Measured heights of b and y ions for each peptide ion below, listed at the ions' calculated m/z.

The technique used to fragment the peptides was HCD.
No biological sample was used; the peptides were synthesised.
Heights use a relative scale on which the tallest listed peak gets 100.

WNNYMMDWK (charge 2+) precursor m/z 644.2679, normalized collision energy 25
147.113, 20 <y1>
301.130, 40 <b2>
333.192, 70 <y2>
415.172, 11 <b3>
448.219, 22 <y3>
578.236, 8 <b4>
579.260, 25 <y4>
709.276, 3 <b5>
710.300, 38 <y5>
873.363, 35 <y6>
955.344, 11 <b7>
987.406, 100 <y7>
1101.449, 60 <y8>
1141.423, 4 <b8>

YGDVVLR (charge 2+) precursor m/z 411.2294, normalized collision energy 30
175.119, 14 <y1>
221.092, 12 <b2>
288.203, 10 <y2>
336.119, 15 <b3>
387.271, 25 <y3>
486.340, 37 <y4>
601.367, 41 <y5>
658.388, 100 <y6>

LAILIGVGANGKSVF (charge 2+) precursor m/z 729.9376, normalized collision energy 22
166.086, 24 <y1>
185.128, 12 <b2>
265.155, 14 <y2>
298.213, 46 <b3>
352.187, 6 <y3>
411.297, 92 <b4>
480.282, 3 <y4>
524.381, 57 <b5>
524.793, 4 <y11²⁺>
537.303, 10 <y5>
554.348, 6 <b12²⁺>
581.335, 3 <y12²⁺>
597.864, 67 <b13²⁺>
637.877, 10 <y13²⁺>
647.398, 26 <b14²⁺>
651.346, 14 <y6>
680.471, 41 <b7>
722.383, 16 <y7>
737.492, 10 <b8>
779.405, 68 <y8>
808.529, 8 <b9>
878.473, 19 <y9>
922.572, 5 <b10>
935.495, 100 <y10>
979.594, 3 <b11>
1048.579, 35 <y11>
1107.688, 8 <b12>
1161.663, 15 <y12>
1194.720, 33 <b13>
1274.747, 3 <y13>
1293.789, 13 <b14>

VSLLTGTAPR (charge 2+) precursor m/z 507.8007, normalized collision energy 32
175.119, 2 <y1>
187.108, 13 <b2>
272.172, 5 <y2>
300.192, 9 <b3>
343.209, 4 <y3>
413.276, 2 <b4>
444.257, 6 <y4>
501.278, 41 <y5>
602.326, 100 <y6>
715.410, 51 <y7>
828.494, 20 <y8>
915.526, 19 <y9>

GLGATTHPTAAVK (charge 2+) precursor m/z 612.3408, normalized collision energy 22
147.113, 27 <y1>
171.113, 9 <b2>
228.134, 12 <b3>
246.181, 10 <y2>
299.171, 15 <b4>
317.218, 5 <y3>
362.211, 2 <y7²⁺>
388.255, 3 <y4>
400.219, 13 <b5>
412.735, 1 <y8²⁺>
463.259, 24 <y9²⁺>
489.303, 2 <y5>
489.754, 4 <b11²⁺>
498.777, 16 <y10²⁺>
501.267, 10 <b6>
527.288, 100 <y11²⁺>
539.288, 3 <b12²⁺>
583.830, 8 <y12²⁺>
586.356, 69 <y6>
638.326, 41 <b7>
723.415, 34 <y7>
824.462, 33 <y8>
836.426, 2 <b9>
907.463, 8 <b10>
925.510, 37 <y9>
978.500, 16 <b11>
996.547, 4 <y10>
1053.569, 14 <y11>
1077.569, 37 <b12>

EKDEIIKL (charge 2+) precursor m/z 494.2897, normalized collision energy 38
132.102, 39 <y1>
258.145, 12 <b2>
260.197, 100 <y2>
373.172, 16 <b3>
373.281, 17 <y3>
502.214, 10 <b4>
615.298, 15 <b5>
615.408, 8 <y5>
728.383, 7 <b6>
730.435, 16 <y6>

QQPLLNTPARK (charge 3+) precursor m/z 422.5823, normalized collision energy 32
147.113, 1 <y1>
236.156, 17 <y4²⁺>
257.124, 11 <b2>
286.679, 3 <y5²⁺>
303.214, 3 <y2>
343.701, 3 <y6²⁺>
354.177, 3 <b3>
374.251, 10 <y3>
400.243, 9 <y7²⁺>
456.785, 6 <y8²⁺>
467.261, 8 <b4>
471.304, 100 <y4>
505.311, 22 <y9²⁺>
572.352, 23 <y5>
580.345, 5 <b5>
686.394, 42 <y6>
694.388, 2 <b6>
799.478, 37 <y7>
912.562, 11 <y8>

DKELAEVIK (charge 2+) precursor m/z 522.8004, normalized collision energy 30
147.113, 31 <y1>
244.129, 23 <b2>
260.197, 20 <y2>
359.265, 12 <y3>
373.172, 24 <b3>
465.287, 30 <y8²⁺>
486.256, 7 <b4>
488.308, 9 <y4>
557.293, 4 <b5>
559.345, 31 <y5>
672.429, 60 <y6>
686.336, 10 <b6>
785.404, 18 <b7>
801.472, 100 <y7>
898.488, 6 <b8>

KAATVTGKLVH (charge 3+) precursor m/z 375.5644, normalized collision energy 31
156.077, 100 <y1>
200.139, 2 <b2>
248.666, 3 <y4²⁺>
255.145, 24 <y2>
271.176, 4 <b3>
277.176, 11 <y5²⁺>
327.700, 16 <y6²⁺>
368.229, 20 <y3>
372.224, 15 <b4>
377.235, 9 <y7²⁺>
427.758, 11 <y8²⁺>
463.277, 10 <y9²⁺>
471.293, 10 <b5>
496.324, 5 <y4>
498.795, 13 <y10²⁺>
553.346, 27 <y5>
629.362, 2 <b7>
654.393, 38 <y6>
753.462, 10 <y7>
757.457, 2 <b8>
854.509, 4 <y8>

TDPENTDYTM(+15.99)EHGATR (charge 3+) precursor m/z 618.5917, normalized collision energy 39
175.119, 25 <y1>
217.082, 32 <b2>
271.146, 23 <y5²⁺>
276.167, 12 <y2>
335.667, 5 <y6²⁺>
347.204, 14 <y3>
404.225, 100 <y4>
409.185, 10 <y7²⁺>
459.709, 19 <y8²⁺>
541.284, 78 <y5>
557.220, 16 <b5>
598.754, 7 <y10²⁺>
649.278, 7 <y11²⁺>
670.327, 51 <y6>
706.299, 6 <y12²⁺>
770.820, 2 <y13²⁺>
817.362, 18 <y7>
819.347, 2 <y14²⁺>
918.410, 24 <y8>
1081.473, 11 <y9>
1196.500, 9 <y10>
1297.548, 2 <y11>

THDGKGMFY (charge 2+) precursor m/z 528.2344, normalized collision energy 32
182.081, 61 <y1>
239.114, 100 <b2>
329.150, 41 <y2>
354.141, 19 <b3>
364.163, 5 <b7²⁺>
411.162, 5 <b4>
437.697, 13 <b8²⁺>
460.190, 2 <y3>
477.711, 71 <y8²⁺>
539.257, 12 <b5>
596.279, 17 <b6>
645.307, 5 <y5>
702.328, 15 <y6>
727.319, 24 <b7>
817.355, 47 <y7>
874.388, 16 <b8>

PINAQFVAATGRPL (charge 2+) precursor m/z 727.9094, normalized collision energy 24
211.144, 50 <b2>
229.155, 41 <y2>
325.187, 55 <b3>
385.256, 5 <y3>
396.224, 50 <b4>
442.277, 36 <y4>
524.283, 45 <b5>
543.325, 41 <y5>
613.836, 55 <b12²⁺>
614.362, 68 <y6>
671.351, 41 <b6>
685.399, 100 <y7>
770.420, 32 <b7>
784.468, 73 <y8>
841.457, 14 <b8>
912.494, 9 <b9>
931.536, 73 <y9>
1013.541, 5 <b10>
1059.595, 45 <y10>
1130.632, 27 <y11>
1226.664, 18 <b12>
1244.675, 64 <y12>

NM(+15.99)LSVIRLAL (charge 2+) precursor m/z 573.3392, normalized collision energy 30
132.102, 7 <y1>
203.139, 6 <y2>
262.086, 100 <b2>
375.170, 19 <b3>
415.731, 11 <b7²⁺>
462.202, 5 <b4>
472.273, 7 <b8²⁺>
507.792, 6 <b9²⁺>
516.318, 2 <y9²⁺>
585.408, 29 <y5>
674.354, 2 <b6>
684.477, 28 <y6>
771.509, 99 <y7>
830.455, 4 <b7>
884.593, 91 <y8>
943.539, 3 <b8>